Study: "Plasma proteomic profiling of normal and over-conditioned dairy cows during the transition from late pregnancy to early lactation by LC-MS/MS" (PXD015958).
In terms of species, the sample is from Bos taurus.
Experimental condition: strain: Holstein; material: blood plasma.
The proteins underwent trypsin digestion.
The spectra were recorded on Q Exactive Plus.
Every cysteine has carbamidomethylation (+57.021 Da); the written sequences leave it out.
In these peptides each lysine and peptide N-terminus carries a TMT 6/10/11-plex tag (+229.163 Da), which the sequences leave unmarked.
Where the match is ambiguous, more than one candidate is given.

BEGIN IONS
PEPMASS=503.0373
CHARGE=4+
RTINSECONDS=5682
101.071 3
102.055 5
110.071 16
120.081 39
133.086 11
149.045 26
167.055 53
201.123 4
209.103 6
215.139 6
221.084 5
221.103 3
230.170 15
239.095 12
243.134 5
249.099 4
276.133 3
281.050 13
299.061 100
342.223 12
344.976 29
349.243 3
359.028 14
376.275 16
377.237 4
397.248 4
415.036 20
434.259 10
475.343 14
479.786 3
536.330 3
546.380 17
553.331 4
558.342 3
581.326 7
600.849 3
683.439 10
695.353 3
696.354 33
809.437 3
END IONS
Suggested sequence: FGFDIELFQHAVK
Certainty: very strong
Formula: C91[13C]8H147N19[15N]2O23 | Backbone bonds with an ion: 11 of 12 | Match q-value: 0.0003 | Measured neutral mass: 2008.120 Da
Interpreted peaks: imm F at 120.081, b4 at 696.354, y3 at 546.380, imm H at 110.071, y1 at 376.275, intact tag at 230.170, y2 at 475.343, y4++ at 342.223, b2 at 434.259, y4 at 683.439, b3 at 581.326, imm E at 102.055, b1 at 377.237, a3 at 553.331, y6++ at 479.786, y7++ at 536.330, b5 at 809.437, y8++ at 600.849, a1 at 349.243, imm Q at 101.071